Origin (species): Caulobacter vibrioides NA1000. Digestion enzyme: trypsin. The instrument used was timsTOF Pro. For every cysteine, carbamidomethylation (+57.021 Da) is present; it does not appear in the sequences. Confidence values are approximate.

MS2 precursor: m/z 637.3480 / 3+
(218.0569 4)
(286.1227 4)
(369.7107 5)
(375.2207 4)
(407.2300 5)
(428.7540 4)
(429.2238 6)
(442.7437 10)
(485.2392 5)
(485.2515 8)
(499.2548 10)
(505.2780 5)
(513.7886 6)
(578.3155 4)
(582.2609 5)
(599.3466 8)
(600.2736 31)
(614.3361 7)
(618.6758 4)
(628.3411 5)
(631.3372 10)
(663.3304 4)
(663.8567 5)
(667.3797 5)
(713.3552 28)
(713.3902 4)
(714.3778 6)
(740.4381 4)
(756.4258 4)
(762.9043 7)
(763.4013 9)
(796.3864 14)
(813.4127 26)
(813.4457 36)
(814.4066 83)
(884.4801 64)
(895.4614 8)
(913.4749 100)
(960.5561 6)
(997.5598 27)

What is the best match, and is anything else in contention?
GSIKPTTAGAIVTIDSNHK
Match confidence: 0.99

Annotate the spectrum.
369.7107	b8-H2O^2
407.2300	b9^2
442.7437	b10^2
485.2515	y4
499.2548	int. PTTAGA
505.2780	y9-NH3^2
513.7886	y9^2
582.2609	y5-H2O
599.3466	b13^2
600.2736	y5
631.3372	precursor-H2O^3
663.8567	y13^2
667.3797	b7-H2O
713.3552	y6
713.3902	b15^2
714.3778	y14^2
756.4258	b8
762.9043	y15^2
763.4013	y15^2 M+1
796.3864	y7-H2O
813.4457	b9
814.4066	y7
884.4801	b10
895.4614	y8-H2O
913.4749	y8
997.5598	b11

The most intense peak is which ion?
The peak at m/z 913.4749 belongs to y8, i.e. the last 8 residues (VTIDSNHK), charge 1+.

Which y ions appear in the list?
y4, y5, y6, y7, y8, y9, y13, y14 and y15.

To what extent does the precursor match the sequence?
Computed m/z 637.3496, giving -2.5 ppm error.